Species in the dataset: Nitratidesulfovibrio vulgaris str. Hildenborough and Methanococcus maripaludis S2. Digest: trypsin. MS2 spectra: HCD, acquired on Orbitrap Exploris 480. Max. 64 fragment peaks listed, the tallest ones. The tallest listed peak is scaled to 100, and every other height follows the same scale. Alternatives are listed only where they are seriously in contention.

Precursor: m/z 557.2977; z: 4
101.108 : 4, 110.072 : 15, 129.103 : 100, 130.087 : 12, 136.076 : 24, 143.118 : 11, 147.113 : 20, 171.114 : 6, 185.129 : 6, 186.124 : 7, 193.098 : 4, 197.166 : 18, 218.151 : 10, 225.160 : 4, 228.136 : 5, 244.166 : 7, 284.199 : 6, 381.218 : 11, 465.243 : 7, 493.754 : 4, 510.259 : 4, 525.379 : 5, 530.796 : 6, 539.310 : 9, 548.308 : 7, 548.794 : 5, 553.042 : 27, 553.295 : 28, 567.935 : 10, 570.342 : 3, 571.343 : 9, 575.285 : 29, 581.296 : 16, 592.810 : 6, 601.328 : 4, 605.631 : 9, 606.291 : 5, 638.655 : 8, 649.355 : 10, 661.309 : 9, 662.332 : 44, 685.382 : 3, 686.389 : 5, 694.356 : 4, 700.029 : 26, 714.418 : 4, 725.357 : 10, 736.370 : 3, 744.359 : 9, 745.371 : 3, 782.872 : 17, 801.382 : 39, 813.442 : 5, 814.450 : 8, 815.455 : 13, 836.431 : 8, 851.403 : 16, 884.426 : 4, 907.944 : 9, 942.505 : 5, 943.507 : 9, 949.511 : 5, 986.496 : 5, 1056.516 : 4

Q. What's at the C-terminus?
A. That is lysine (K).

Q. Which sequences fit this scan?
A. KIAVLHDKGDYGKGYAEYAK
Conf.: confident
Other candidates: none

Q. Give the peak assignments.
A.
* 147.113 = y1
* 218.151 = y2
* 381.218 = y3
* 510.259 = y4
* 581.296 = y5
* 744.359 = y6
* 801.382 = y7
* 465.243 = y8^2
* 986.496 = y9
* 493.754 = y9^2
* 575.285 = y10^2
* 661.309 = y12^2
* 725.357 = y13^2
* 782.872 = y14^2
* 851.403 = y15^2
* 567.935 = y15^3
* 907.944 = y16^2
* 605.631 = y16^3
* 638.655 = y17^3
* 662.332 = y18^3
* 700.029 = y19^3
* 525.379 = b5
* 539.310 = b10^2
* 649.355 = b12^2
* 129.103 = y1-H2O
* 130.087 = y1-NH3
* 225.160 = b2-NH3
* 530.796 = b10-NH3^2
* 101.108 = a1
* 553.042 = precursor-NH3^4
* 143.118 = internal AV-CO
* 171.114 = internal AV
* 185.129 = internal IA
* 186.124 = internal KG
* 284.199 = internal IAV
* 110.072 = immonium H
* 136.076 = immonium Y
* 553.295 = precursor-NH3^4 iso1